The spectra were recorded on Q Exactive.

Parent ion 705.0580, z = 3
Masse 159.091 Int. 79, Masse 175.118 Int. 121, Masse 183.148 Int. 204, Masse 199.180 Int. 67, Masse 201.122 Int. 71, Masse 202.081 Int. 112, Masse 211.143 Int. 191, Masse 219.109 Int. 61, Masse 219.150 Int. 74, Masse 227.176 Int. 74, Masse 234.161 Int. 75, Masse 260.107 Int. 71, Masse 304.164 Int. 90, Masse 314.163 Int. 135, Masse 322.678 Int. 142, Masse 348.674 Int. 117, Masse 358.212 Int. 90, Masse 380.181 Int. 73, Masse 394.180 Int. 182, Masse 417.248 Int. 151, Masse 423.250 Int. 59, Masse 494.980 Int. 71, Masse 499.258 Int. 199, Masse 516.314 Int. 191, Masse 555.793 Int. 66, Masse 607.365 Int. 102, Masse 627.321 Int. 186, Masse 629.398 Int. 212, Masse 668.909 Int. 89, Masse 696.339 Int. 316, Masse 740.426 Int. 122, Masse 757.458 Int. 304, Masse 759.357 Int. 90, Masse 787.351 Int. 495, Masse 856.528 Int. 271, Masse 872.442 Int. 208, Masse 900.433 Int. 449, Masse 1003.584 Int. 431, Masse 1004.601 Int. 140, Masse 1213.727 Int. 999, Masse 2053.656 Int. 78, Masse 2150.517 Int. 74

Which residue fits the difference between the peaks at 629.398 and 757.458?
Taking the difference yields 128.060, in agreement with glutamine (Q), residue mass 128.059.

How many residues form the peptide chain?
The peptide has 18 residues.

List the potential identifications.
1. GRGIDQC[+57.0215]IPLFVQLVLER, 99%

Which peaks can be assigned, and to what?
175.118: y1 +R
304.164: y2 +E
417.248: y3 +L
516.314: y4 +V
629.398: y5 +L
757.458: y6 +Q
856.528: y7 +V
1003.584: y8 +F
1213.727: y10 +PL
607.365: y10++
499.258: b5
627.321: b6 +Q
314.163: b6++
787.351: b7 +C[+57.0215]
394.180: b7++
900.433: b8 +I
555.793: b10++ +PL
740.426: y6-NH3
759.357: a7
872.442: a8
183.148: internal IP-CO
211.143: internal IP
358.212: internal PLF
1004.601: y8 iso1

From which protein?
Importin-8 (IPO8, O15397), residues 751 to 768.